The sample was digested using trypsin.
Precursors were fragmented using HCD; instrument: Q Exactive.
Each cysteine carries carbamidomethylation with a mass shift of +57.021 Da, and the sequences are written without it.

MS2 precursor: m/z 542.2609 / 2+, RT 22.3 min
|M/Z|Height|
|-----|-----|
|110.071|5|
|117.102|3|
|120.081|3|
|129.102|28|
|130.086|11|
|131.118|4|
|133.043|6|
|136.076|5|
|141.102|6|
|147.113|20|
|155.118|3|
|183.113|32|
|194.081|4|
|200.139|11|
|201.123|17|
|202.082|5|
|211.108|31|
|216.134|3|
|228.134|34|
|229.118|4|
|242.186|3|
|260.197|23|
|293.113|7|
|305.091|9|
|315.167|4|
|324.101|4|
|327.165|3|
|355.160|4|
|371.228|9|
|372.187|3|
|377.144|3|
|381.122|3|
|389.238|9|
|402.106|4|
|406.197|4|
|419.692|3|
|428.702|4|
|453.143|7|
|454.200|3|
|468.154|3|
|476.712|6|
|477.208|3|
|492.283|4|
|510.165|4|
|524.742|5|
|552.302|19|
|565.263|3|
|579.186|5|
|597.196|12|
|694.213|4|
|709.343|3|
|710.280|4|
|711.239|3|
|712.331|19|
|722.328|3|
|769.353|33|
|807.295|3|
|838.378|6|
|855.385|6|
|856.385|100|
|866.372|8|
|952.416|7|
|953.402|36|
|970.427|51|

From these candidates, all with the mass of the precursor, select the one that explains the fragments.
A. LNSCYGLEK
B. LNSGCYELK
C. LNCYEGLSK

Option B. The counts of b and y ions that match are 8 for A, 11 for B and 5 for C.

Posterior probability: 99%
Peak identities:
- 129.102: y1-H2O+
- 130.086: y1-NH3+
- 133.043: immonium C(cam)
- 136.076: immonium Y
- 147.113: y1+
- 200.139: a2+
- 202.082: int. NS
- 211.108: b2-NH3+
- 228.134: b2+
- 242.186: y2-H2O+
- 260.197: y2+
- 293.113: int. YE
- 305.091: int. SGC
- 315.167: b3+
- 324.101: int. CY
- 355.160: b4-NH3+
- 371.228: y3-H2O+
- 372.187: b4+
- 381.122: int. GCY
- 389.238: y3+
- 406.197: int. YEL
- 419.692: y7-H2O++
- 453.143: int. CYE
- 468.154: int. SGCY
- 476.712: y8-H2O++
- 477.208: y8-NH3++
- 510.165: int. GCYE
- 552.302: y4+
- 712.331: y5+
- 769.353: y6+
- 807.295: b7-NH3+
- 838.378: y7-H2O+
- 856.385: y7+
- 952.416: y8-H2O+
- 953.402: y8-NH3+
- 970.427: y8+